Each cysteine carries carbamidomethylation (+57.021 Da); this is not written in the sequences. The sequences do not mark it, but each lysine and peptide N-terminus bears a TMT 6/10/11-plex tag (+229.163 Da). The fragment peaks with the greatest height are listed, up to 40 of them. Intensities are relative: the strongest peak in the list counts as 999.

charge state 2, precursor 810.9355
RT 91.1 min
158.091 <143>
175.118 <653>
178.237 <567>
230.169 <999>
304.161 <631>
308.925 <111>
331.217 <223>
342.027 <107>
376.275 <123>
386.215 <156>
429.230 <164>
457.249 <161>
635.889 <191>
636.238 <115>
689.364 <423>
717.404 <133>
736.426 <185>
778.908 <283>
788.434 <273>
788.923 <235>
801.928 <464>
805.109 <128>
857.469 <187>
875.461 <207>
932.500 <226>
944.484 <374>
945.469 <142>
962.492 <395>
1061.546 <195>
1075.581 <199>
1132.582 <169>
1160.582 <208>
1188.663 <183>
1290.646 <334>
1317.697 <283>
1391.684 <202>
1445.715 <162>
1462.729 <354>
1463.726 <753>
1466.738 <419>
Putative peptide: TGTAEVSSILEER
Confidence: 99%
PTMs: only the fixed ones | Theoretical neutral mass: 1619.8569 Da | Intensity explained: 56% | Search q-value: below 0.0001 | From protein: ATP synthase subunit alpha (ATP5F1A, A0ABI7YD11) | Residues: 46-58 | Observed mass: 1619.856 Da | Order taken from the database: G2-T3
Marked peaks:
- 175.118: y1+
- 304.161: y2+
- 932.500: y8+
- 1061.546: y9+
- 1132.582: y10+
- 1290.646: y12+
- 331.217: b1+
- 689.364: b5+
- 788.434: b6+
- 875.461: b7+
- 962.492: b8+
- 1075.581: b9+
- 1188.663: b10+
- 1317.697: b11+
- 158.091: y1-NH3+
- 944.484: b8-H2O+
- 801.928: precursor-H2O++
- 230.169: intact tag

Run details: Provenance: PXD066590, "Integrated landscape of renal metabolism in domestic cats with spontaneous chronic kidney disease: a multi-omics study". Taxon: Felis catus. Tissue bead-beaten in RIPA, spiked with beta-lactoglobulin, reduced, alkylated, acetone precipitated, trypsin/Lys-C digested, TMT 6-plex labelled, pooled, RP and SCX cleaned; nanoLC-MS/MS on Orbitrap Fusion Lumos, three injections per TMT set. The protease here was trypsin. Acquisition was done on Orbitrap Fusion Lumos.